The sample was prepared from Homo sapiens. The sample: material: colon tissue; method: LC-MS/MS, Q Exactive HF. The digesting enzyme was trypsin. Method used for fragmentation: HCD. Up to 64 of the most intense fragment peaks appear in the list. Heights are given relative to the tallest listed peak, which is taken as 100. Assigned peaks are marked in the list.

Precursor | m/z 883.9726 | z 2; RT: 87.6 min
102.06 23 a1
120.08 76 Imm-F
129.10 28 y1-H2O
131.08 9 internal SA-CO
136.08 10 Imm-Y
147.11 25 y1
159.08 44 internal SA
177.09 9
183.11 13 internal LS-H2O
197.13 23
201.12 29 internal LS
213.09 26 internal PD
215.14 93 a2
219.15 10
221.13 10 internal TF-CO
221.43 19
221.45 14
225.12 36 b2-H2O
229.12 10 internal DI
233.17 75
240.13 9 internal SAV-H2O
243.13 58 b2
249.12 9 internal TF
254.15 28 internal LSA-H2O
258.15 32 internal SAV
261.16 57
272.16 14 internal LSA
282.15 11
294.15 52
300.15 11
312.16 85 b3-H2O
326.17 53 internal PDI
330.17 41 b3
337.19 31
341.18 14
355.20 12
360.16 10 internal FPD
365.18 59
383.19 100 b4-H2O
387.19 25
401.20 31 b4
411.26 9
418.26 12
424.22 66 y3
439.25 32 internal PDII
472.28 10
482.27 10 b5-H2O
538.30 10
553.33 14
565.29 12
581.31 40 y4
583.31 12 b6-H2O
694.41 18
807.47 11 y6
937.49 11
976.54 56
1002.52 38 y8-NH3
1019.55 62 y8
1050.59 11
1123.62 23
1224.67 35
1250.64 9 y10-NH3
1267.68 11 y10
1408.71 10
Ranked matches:
* ELSAVTFPDIIR[Deamidated]NYK: strong
* ELSAVTFPDIIRN[Deamidated]YK: very weak
Molecular formula: C81H127N19O25; Error: +3.2 ppm; Intensity explained: 65%; Protein: Signal transducer and activator of transcription 1-alpha/beta (STAT1, P42224); Protein positions: 638-652; Taxon: Homo sapiens